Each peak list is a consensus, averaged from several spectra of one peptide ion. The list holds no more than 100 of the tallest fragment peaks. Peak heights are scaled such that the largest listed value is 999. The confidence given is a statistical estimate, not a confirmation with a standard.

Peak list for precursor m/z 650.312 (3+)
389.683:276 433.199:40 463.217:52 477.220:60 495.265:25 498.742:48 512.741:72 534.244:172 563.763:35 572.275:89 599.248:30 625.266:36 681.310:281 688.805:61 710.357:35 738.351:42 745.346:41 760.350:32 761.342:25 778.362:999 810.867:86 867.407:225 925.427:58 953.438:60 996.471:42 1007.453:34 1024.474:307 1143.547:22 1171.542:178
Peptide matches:
- SQLMIHGADAFPFTEER, confident
Elemental formula: C86H129N23O27S | Matched intensity: 92% | Bonds covered: 11 of 16 | Residues the ladder does not order: S1-Q2, G7-D9, E15-R17
Explained peaks:
389.683 y(6)++
433.199 y(3)+
463.217 y(7)++
477.220 b(9)++
495.265 internal-LMIH
512.741 b(10)++
534.244 y(4)+
681.310 y(5)+
688.805 y(12)++
710.357 b(6)+
745.346 y(13)++
760.350 y(6)-H2O+
761.342 y(6)-NH3+
778.362 y(6)+
810.867 y(14)++
867.407 y(15)++
925.427 y(7)+
953.438 b(9)+
996.471 y(8)+
1007.453 b(10)-NH3+
1024.474 b(10)+
1143.547 a(11)+
1171.542 b(11)+

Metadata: Derived from Zea mays. Fragmentation = CID.